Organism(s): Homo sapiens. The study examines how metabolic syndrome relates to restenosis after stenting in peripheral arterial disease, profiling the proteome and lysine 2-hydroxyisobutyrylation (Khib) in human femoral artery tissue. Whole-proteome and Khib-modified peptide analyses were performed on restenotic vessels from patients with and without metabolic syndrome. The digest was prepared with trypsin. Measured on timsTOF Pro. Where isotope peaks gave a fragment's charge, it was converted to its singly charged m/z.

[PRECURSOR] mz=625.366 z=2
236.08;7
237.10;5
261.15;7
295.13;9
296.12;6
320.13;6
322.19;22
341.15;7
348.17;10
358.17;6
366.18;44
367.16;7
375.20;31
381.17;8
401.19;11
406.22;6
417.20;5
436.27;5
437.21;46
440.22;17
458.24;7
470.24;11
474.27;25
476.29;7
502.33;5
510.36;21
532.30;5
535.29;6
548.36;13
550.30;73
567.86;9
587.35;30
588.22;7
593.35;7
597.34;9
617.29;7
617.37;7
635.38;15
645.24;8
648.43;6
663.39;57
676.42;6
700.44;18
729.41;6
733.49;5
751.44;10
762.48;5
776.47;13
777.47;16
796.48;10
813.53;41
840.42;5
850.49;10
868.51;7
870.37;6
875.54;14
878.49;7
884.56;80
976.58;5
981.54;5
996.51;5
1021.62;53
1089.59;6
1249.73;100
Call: N[+0.9840]LHALILVNNK [0.98]
Modified residues: deamidation on N1
Calculated monoisotopic mass: 1248.7190 Da
Explained intensity: 67%
From protein: Decorin (DCN, P07585)
Location: 106-116
Taxon: Homo sapiens
Neutral mass: 1248.717 Da
Order not shown by the fragments: N10-K11
Peak assignments:
236.08;7 "?"
237.10;5 "?"
261.15;7 "y2"
295.13;9 "?"
296.12;6 "?"
320.13;6 "?"
322.19;22 "internal LHA"
341.15;7 "?"
348.17;10 "b3-H2O"
358.17;6 "y3-NH3"
366.18;44 "b3"
367.16;7 "?"
375.20;31 "y3"
381.17;8 "?"
401.19;11 "?"
406.22;6 "?"
417.20;5 "?"
436.27;5 "?"
437.21;46 "b4"
440.22;17 "?"
458.24;7 "?"
470.24;11 "?"
474.27;25 "y4"
476.29;7 "?"
502.33;5 "?"
510.36;21 "?"
532.30;5 "b5-H2O"
535.29;6 "?"
548.36;13 "?"
550.30;73 "b5"
567.86;9 "y10++"
587.35;30 "y5"
588.22;7 "?"
593.35;7 "?"
597.34;9 "?"
617.29;7 "?"
617.37;7 "?"
635.38;15 "?"
645.24;8 "?"
648.43;6 "?"
663.39;57 "b6"
676.42;6 "?"
700.44;18 "y6"
729.41;6 "?"
733.49;5 "?"
751.44;10 "?"
762.48;5 "?"
776.47;13 "b7"
777.47;16 "?"
796.48;10 "y7-NH3"
813.53;41 "y7"
840.42;5 "?"
850.49;10 "?"
868.51;7 "?"
870.37;6 "?"
875.54;14 "b8"
878.49;7 "?"
884.56;80 "y8"
976.58;5 "?"
981.54;5 "?"
996.51;5 "?"
1021.62;53 "y9"
1089.59;6 "?"
1249.73;100 "precursor"